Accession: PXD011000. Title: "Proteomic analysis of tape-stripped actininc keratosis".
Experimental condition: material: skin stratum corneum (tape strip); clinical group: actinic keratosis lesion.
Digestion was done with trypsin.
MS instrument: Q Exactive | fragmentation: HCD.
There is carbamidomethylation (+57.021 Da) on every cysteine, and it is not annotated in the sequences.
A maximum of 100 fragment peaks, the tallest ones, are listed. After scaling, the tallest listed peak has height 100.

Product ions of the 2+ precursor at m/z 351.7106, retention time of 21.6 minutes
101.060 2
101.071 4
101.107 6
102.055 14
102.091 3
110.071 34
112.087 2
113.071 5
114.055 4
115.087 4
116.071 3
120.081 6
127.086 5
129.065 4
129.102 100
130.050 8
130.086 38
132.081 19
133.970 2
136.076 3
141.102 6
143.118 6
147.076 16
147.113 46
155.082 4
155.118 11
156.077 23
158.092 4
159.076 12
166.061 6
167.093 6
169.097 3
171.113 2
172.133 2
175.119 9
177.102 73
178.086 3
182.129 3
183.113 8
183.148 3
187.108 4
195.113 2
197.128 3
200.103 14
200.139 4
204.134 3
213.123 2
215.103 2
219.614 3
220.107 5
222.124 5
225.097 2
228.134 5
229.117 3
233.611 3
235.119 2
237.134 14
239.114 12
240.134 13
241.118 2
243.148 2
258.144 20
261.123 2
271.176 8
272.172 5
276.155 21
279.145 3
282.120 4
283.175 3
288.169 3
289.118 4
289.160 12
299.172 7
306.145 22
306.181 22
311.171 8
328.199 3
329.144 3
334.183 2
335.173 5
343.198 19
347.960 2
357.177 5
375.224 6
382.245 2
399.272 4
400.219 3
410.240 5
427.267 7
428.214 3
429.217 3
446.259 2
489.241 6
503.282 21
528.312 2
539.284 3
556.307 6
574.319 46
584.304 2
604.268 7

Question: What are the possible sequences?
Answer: KAGAVEK 0.99

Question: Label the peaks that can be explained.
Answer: 101.107 (a1), 102.055 (Imm-E), 129.102 (y1-H2O), 130.086 (y1-NH3), 147.113 (y1), 182.129 (b2-H2O), 183.113 (b2-NH3), 200.103 (AGA internal), 200.139 (b2), 228.134 (GAV internal), 240.134 (b3-NH3), 258.144 (y2-H2O), 276.155 (y2), 299.172 (AGAV internal), 311.171 (b4-NH3), 328.199 (b4), 343.198 (precursor-NH3^2), 357.177 (GAVE internal), 375.224 (y3), 399.272 (a5), 410.240 (b5-NH3), 427.267 (b5), 446.259 (y4), 503.282 (y5), 528.312 (a6), 539.284 (b6-NH3), 556.307 (b6), 574.319 (y6)

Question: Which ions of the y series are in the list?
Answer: y1, y2, y3, y4, y5 and y6.

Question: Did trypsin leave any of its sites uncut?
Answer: Yes, 1; the enzyme did not cut after K1.

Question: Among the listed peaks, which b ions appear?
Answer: b2, b4, b5 and b6.

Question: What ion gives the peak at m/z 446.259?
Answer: You are looking at y4 at m/z 446.259, which corresponds to the last 4 residues (AVEK), charge 1+.